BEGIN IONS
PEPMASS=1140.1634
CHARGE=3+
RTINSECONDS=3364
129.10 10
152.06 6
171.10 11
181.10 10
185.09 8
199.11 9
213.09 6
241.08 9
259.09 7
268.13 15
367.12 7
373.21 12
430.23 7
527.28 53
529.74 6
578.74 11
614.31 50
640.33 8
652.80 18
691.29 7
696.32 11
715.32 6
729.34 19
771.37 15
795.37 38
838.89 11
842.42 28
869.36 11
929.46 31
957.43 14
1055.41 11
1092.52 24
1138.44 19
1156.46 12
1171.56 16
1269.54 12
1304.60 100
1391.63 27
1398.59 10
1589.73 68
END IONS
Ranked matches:
1. KALS(ph)EEMADTLEEGSASPTSPDYSLDSPGPEK: 0.99
Mods: phosphorylation on S4
Chemical formula: C140H221N34O61PS
Theoretical neutral mass: 3417.4695 Da
Matched intensity: 95%
Protein: SAM and SH3 domain-containing protein 3 (SASH3, O75995)
Position in protein: 94-125
Marked peaks:
y1-H2O: 129.10
int. PT-H2O: 181.10
int. SP: 185.09
int. PT: 199.11
int. PD: 213.09
int. EE-H2O: 241.08
int. EE: 259.09
y3: 373.21
y4: 430.23
y5: 527.28
b10-H3PO4^2: 529.74
b10^2: 578.74
y6: 614.31
b6-H3PO4: 640.33
y12^2: 652.80
b12-NH3^2: 691.29
y13^2: 696.32
b13-H3PO4^2: 715.32
y7: 729.34
b7-H3PO4: 771.37
y15^2: 795.37
y16^2: 838.89
y8: 842.42
b7: 869.36
y9: 929.46
b9-H3PO4: 957.43
b9: 1055.41
y10: 1092.52
b10-H2O: 1138.44
b10: 1156.46
b11-H3PO4: 1171.56
b11: 1269.54
y12: 1304.60
y13: 1391.63
b12: 1398.59
y15: 1589.73

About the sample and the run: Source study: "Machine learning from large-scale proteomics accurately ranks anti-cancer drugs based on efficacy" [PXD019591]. Species sampled: Homo sapiens. Recorded for this sample: material: cancer cell line. Peptides were generated by digestion with trypsin. Acquisition instrument: Q Exactive Plus.